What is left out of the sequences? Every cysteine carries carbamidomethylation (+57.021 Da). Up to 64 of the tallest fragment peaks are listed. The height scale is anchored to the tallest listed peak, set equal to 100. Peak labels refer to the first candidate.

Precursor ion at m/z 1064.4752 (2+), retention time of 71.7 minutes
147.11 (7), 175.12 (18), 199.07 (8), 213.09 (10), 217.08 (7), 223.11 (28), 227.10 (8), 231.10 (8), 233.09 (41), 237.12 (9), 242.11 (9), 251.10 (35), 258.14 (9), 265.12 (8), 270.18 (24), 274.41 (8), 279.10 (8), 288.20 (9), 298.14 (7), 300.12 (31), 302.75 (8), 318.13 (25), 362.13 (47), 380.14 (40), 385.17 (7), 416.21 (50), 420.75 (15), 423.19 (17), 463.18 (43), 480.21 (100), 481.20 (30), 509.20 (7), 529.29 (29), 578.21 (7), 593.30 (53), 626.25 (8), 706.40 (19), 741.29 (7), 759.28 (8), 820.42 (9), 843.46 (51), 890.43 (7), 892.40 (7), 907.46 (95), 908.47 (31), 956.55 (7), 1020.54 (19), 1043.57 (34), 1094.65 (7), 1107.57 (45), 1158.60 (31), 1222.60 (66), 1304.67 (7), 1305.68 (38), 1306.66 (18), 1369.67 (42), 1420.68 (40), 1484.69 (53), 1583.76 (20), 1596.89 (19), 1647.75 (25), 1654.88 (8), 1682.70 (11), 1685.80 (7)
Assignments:
- 147.11: y1 +K
- 423.19: y3 +M(ox)E
- 480.21: y4 +G
- 593.30: y5 +L
- 820.42: y7 +NL
- 907.46: y8 +S
- 1020.54: y9 +I
- 1107.57: y10 +S
- 1222.60: y11 +D
- 1369.67: y12 +F
- 1484.69: y13 +D
- 1647.75: y14 +Y
- 251.10: b2 +YS
- 380.14: b3 +E
- 481.20: b4 +T
- 759.28: b6 +YD
- 258.14: y2-H2O
- 416.21: y4-CH4SO
- 843.46: y8-CH4SO
- 890.43: y8-NH3
- 956.55: y9-CH4SO
- 1043.57: y10-CH4SO
- 1158.60: y11-CH4SO
- 1583.76: y14-CH4SO
- 233.09: b2-H2O
- 362.13: b3-H2O
- 463.18: b4-H2O
- 223.11: a2
- 199.07: SE-H2O internal
- 213.09: ET-H2O internal
- 217.08: SE internal
- 231.10: ET internal
- 237.12: TY-CO internal
- 265.12: TY internal
- 279.10: YD internal
- 300.12: SET-H2O internal
- 318.13: SET internal
Interpretation: YSETYDFDSISNLLGM(ox)EK
Match probability: 99%
Molecular formula: C93H138N20O35S
Calculated monoisotopic mass: 2126.9354 Da
Intensity explained: 75%
Bond coverage: 14 of 17
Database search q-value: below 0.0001
Precursor neutral mass: 2126.936 Da

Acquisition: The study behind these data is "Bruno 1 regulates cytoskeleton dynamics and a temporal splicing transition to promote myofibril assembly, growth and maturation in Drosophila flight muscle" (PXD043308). Origin (species): Drosophila melanogaster. Experimental condition: material: flight muscle. Peptides were generated by digestion with trypsin. Run on Q Exactive HF, fragmented with HCD.